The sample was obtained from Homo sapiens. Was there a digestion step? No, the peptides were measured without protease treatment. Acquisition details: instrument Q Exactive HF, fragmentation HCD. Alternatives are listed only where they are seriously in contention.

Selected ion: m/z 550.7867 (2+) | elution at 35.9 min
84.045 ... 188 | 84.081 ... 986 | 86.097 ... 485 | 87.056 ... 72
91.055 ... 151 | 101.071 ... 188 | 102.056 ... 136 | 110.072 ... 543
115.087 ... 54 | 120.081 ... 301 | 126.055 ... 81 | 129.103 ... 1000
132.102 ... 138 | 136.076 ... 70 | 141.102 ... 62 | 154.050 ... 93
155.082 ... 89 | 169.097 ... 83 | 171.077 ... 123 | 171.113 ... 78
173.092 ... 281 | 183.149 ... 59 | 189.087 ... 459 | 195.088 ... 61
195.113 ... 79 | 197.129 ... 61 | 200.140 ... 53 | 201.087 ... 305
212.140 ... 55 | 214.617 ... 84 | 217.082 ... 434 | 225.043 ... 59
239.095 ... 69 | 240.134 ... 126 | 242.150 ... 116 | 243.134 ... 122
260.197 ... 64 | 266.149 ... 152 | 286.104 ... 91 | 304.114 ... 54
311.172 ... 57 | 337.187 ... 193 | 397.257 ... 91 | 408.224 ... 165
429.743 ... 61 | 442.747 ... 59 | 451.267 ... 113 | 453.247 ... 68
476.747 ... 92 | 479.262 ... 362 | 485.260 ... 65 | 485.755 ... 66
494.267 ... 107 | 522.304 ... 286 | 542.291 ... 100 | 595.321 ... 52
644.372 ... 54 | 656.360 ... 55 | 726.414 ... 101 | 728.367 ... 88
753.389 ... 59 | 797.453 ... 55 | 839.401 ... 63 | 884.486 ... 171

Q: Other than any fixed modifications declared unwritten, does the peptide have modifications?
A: No modifications to list.

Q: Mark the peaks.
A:
84.045,imm E-H2O
84.081,imm K-NH3
86.097,imm L/I
102.056,imm E
110.072,imm H
132.102,y1+
189.087,a2+
217.082,b2+
260.197,y2+
286.104,b3-H2O+
304.114,b3+
397.257,y3+
442.747,y8++
726.414,y6+
797.453,y7+
884.486,y8+

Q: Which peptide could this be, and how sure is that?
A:
* SESASELHKL (almost certain)

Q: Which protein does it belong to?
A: Chromodomain-helicase-DNA-binding protein 1-like (CHD1L, Q86WJ1), residues 244 to 253.

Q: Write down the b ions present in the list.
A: b2 and b3.